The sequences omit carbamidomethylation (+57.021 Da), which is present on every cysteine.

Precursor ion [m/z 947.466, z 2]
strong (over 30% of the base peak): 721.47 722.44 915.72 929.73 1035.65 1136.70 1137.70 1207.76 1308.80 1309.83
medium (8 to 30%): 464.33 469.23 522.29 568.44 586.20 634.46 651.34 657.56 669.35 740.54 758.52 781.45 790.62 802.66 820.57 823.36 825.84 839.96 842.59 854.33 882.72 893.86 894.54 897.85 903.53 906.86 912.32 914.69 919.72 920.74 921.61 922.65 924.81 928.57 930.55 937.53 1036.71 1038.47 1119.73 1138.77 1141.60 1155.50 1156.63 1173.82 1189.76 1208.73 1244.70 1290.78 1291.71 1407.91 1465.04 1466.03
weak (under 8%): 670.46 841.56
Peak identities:
464.33  y4
634.46  y6
721.47  y7
820.57  y8
921.61  y9
1035.65  y10
1136.70  y11
1207.76  y12
1308.80  y13
1407.91  y14
790.62  y16²⁺
586.20  b7
758.52  b9
1189.76  y12-H2O
1290.78  y13-H2O
469.23  b6-H2O
669.35  b8-H2O
841.56  b10-H2O
722.44  y7 isotope
922.65  y9 isotope
1036.71  y10 isotope
1137.70  y11 isotope
1208.73  y12 isotope
1309.83  y13 isotope
Assignment: EGGAN[+0.9840]GVTATNTVSGLM[+15.9949]GLK (0.95)
Modifications: deamidation on N5 and oxidation on M17
Calculated monoisotopic mass: 1892.9150 Da
Explained intensity: 54%
Bond coverage: 11 of 19
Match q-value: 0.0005
Species: Homo sapiens
Precursor neutral mass: 1892.917 Da
Order taken from the database: E1-A4, N5-G6, G15-L16, M17-K20

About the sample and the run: Source organism: Homo sapiens. The protease used was trypsin. The spectra were recorded with CID fragmentation. Fragment masses are of low resolution, good to about 0.5 m/z.